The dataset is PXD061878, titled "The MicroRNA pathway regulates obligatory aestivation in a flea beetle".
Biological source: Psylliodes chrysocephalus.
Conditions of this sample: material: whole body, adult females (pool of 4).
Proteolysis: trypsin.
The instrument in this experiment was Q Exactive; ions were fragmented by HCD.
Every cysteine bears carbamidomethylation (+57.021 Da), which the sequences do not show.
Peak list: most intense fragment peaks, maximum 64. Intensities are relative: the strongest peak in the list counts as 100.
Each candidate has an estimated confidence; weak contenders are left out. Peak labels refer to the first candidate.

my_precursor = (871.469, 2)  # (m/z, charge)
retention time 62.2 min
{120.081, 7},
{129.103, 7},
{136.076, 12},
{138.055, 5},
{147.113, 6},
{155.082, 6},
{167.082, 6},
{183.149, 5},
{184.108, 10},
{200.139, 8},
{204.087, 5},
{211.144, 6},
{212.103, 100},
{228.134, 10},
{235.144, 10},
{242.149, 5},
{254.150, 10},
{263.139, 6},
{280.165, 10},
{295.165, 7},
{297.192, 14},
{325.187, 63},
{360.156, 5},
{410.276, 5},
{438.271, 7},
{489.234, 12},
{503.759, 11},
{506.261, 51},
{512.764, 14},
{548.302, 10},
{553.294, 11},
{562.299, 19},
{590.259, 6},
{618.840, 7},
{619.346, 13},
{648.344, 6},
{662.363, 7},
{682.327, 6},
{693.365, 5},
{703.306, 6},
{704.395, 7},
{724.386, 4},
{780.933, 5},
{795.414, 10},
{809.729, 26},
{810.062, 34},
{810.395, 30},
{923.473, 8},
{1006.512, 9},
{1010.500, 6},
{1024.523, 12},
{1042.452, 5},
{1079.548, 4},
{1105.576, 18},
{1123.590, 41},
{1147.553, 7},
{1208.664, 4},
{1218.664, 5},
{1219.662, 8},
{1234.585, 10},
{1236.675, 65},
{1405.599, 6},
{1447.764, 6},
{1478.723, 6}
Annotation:
y2 295.165
y4 506.261
y5 619.346
b2 211.144
b6 648.344
b7 795.414
b8 923.473
b9 1024.523
b9^2 512.764
b10 1123.590
b10^2 562.299
b11 1236.675
b11^2 618.840
b13 1447.764
b13^2 724.386
b14^2 780.933
y4-NH3 489.234
b9-H2O 1006.512
b9-H2O^2 503.759
b10-H2O 1105.576
b10-H2O^2 553.294
b11-H2O 1218.664
a2 183.149
internal PN-CO 184.108
internal NI-CO 200.139
internal PN 212.103
internal NI 228.134
internal LPN 325.187
internal LPNI 438.271
internal PVNSHF 682.327
imm(F) 120.081
imm(Y) 136.076
Rank 1: IPVNSHFQTVLPNIY [near certain]
Mods: none
Formula: C82H124N20O22
Cleavages seen: 9 of 14
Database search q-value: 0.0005
Measured neutral mass: 1740.923 Da
Cleavage: one end was not made by the enzyme
Stretches of unproven order: I1-P2, V3-H6, P12-N13